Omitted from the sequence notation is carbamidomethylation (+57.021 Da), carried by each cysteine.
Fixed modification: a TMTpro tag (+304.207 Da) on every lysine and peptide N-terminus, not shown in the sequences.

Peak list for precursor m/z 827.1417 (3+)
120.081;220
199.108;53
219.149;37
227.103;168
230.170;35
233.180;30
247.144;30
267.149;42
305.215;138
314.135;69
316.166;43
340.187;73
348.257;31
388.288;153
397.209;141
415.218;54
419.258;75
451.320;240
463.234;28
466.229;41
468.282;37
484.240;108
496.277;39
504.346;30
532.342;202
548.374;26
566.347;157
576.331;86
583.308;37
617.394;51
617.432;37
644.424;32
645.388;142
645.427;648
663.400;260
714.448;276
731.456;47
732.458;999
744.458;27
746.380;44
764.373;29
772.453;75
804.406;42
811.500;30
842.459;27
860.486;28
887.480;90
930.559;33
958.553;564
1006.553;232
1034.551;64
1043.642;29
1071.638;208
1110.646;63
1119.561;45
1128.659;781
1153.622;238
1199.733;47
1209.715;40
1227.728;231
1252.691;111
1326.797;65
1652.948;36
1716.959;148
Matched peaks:
| m/z | ion |
|---|---|
| 451.320 | y(1) +K |
| 566.347 | y(2) +D |
| 663.400 | y(3) +P |
| 1006.553 | y(6) +FN[Ammonia-loss]V |
| 1153.622 | y(7) +F |
| 1252.691 | y(8) +V |
| 419.258 | b(1) +N |
| 532.342 | b(2) +L |
| 645.427 | b(3) +I |
| 732.458 | b(4) +S |
| 958.553 | b(6) +PE |
| 1071.638 | b(7) +L |
| 1128.659 | b(8) +G |
| 1227.728 | b(9) +V |
| 1326.797 | b(10) +V |
| 645.388 | y(3)-H2O |
| 744.458 | y(4)-H2O |
| 842.459 | y(5)-NH3 |
| 714.448 | b(4)-H2O |
| 811.500 | b(5)-H2O |
| 1110.646 | b(8)-H2O |
| 1209.715 | b(9)-H2O |
| 504.346 | a(2) |
| 617.432 | a(3) |
| 930.559 | a(6) |
| 1043.642 | a(7) |
| 1199.733 | a(9) |
| 199.108 | internal PE-CO |
| 219.149 | internal VF-CO |
| 227.103 | internal PE |
| 247.144 | internal VF |
| 314.135 | internal SPE |
| 340.187 | internal PEL |
| 397.209 | internal PELG |
| 496.277 | internal PELGV |
| 120.081 | imm F |
| 305.215 | tag ion |
Candidates, best first:
  NLISPELGVVFFN[Ammonia-loss]VPDK (prob. 75%)
  anything else (prob. 25%)
Measured neutral mass: 2478.403 Da

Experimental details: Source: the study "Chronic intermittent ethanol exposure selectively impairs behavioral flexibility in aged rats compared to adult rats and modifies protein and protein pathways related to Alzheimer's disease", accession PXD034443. Source species: Rattus norvegicus. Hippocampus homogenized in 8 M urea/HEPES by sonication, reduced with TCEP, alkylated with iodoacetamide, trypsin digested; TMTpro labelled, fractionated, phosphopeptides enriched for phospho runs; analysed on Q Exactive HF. Digestion enzyme: trypsin. Instrument of acquisition: Q Exactive HF.